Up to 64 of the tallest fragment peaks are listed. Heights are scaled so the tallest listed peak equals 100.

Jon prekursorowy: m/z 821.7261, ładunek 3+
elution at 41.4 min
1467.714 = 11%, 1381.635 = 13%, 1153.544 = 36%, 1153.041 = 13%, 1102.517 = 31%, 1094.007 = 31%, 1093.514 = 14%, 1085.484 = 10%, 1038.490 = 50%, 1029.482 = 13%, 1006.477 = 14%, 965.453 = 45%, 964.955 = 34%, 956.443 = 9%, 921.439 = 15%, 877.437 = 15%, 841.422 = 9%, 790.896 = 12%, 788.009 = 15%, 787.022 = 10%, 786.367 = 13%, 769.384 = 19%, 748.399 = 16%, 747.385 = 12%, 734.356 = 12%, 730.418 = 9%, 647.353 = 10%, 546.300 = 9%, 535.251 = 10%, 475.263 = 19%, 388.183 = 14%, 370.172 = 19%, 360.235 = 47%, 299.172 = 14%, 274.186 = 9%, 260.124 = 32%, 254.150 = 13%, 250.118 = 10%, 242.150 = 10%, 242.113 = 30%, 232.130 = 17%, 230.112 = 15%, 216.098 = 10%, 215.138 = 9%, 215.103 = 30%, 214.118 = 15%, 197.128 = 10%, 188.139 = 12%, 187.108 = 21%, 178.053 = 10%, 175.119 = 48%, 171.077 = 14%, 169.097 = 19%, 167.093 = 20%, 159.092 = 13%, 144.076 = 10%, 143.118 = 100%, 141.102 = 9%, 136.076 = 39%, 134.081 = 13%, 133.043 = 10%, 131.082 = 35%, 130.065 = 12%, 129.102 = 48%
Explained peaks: 360.235 is y3 | 475.263 is y4 | 546.300 is y5 | 647.353 is y6 | 748.399 is y7 | 877.437 is y8 | 1006.477 is y9 | 1153.544 is y10 | 1467.714 is y13 | 734.356 is y13(2+) | 790.896 is y14(2+) | 841.422 is y15(2+) | 921.439 is y16(2+) | 964.955 is y17(2+) | 1038.490 is y18(2+) | 1102.517 is y19(2+) | 1153.041 is y20(2+) | 260.124 is b2 | 388.183 is b3 | 535.251 is b4 | 129.102 is y1-18 | 956.443 is y17-17(2+) | 1029.482 is y18-18(2+) | 1093.514 is y19-18(2+) | 1094.007 is y19-17(2+) | 242.113 is b2-18 | 370.172 is b3-18 | 131.082 is a1 | 232.130 is a2 | 197.128 is TL-18 internal | 215.138 is TL internal | 230.112 is TQ internal | 133.043 is C(cam) immonium | 965.453 is y17(2+) 13C
Proposed peptide: (cam)-TTQFSC(cam)TLGEKFEETTADGRK - 0.85
PTMs: carbamidomethylation on the N-terminus and carbamidomethylation on C6
Calculated monoisotopic mass: 2462.1384 Da
Intensity explained: 56%
Cleavages seen: 16 of 20
Protein's organism: Homo sapiens
Neutral mass: 2462.156 Da
Order not shown by the fragments: G9-K11, G19-K21

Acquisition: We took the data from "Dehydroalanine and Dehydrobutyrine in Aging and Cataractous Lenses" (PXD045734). Sample: Homo sapiens. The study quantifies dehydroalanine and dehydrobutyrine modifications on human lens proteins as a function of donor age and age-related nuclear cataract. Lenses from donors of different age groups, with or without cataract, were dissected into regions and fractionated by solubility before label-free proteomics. Recorded for this sample: material: lens fiber cells; extract: urea-insoluble fraction; lens region: inner nucleus. Protein cleavage by trypsin. For these measurements the instrument was Q Exactive and fragmentation was done by HCD.